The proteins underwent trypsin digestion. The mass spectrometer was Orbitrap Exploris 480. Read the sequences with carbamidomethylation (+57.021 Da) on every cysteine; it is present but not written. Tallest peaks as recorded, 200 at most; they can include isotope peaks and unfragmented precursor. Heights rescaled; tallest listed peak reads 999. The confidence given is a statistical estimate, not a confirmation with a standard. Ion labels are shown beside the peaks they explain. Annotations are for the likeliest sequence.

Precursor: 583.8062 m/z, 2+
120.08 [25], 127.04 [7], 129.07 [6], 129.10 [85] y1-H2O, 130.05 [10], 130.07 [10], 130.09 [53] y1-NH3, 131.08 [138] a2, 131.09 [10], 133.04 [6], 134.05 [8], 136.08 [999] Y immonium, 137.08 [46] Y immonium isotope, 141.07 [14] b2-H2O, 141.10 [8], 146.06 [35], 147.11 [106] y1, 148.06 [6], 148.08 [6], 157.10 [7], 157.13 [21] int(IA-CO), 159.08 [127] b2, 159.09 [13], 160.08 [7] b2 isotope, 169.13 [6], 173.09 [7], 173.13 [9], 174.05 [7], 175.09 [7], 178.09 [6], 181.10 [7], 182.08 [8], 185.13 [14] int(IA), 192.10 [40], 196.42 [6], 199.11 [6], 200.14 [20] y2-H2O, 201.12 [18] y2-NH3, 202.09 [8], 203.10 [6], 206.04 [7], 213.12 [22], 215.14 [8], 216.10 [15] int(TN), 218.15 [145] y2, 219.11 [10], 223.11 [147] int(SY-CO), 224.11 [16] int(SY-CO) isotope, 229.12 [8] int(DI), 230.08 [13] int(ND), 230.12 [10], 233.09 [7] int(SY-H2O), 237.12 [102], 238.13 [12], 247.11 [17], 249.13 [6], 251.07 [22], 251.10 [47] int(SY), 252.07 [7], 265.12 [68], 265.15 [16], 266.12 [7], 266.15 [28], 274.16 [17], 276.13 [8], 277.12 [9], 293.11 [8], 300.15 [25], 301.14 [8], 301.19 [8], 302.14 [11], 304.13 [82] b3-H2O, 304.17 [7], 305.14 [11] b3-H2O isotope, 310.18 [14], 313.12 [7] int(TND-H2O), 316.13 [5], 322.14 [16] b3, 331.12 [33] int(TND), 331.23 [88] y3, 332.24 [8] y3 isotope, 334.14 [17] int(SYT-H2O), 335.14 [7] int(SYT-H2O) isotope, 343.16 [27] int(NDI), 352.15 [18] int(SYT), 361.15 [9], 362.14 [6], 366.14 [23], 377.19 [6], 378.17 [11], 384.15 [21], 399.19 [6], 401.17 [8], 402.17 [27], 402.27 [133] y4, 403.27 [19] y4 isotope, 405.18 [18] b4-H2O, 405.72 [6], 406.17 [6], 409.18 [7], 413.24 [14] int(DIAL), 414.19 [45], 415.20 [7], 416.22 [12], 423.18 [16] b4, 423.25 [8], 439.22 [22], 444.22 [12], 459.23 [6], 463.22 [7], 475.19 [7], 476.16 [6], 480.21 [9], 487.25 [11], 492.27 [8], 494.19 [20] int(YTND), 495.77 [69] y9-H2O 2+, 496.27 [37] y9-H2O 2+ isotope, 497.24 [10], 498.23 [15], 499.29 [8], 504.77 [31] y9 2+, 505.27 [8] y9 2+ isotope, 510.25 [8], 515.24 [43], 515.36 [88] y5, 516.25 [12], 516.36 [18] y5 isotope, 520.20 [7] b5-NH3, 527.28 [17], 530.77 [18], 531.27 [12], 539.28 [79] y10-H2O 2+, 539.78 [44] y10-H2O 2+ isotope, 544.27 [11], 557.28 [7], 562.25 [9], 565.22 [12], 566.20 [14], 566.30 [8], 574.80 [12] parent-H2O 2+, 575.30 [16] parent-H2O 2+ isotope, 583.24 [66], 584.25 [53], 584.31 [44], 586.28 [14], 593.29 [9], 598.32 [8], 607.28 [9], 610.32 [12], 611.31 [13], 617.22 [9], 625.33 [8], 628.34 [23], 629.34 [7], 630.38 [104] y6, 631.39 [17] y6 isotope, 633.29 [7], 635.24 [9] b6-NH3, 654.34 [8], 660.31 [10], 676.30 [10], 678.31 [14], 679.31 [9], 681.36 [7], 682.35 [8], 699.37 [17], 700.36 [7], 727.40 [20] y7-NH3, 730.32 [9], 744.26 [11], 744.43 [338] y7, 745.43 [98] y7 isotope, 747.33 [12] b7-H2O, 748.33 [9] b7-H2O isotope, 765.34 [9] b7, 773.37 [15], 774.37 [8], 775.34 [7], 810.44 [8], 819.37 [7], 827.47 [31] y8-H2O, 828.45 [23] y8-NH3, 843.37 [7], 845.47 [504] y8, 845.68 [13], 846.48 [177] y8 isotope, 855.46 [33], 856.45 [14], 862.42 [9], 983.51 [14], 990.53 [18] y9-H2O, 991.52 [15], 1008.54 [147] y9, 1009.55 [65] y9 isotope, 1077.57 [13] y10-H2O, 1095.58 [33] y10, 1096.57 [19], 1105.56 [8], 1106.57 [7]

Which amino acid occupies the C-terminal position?
Lysine [K].

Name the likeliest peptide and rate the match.
ASYTNDIALAK 99%

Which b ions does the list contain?
b2, b3, b4 and b7.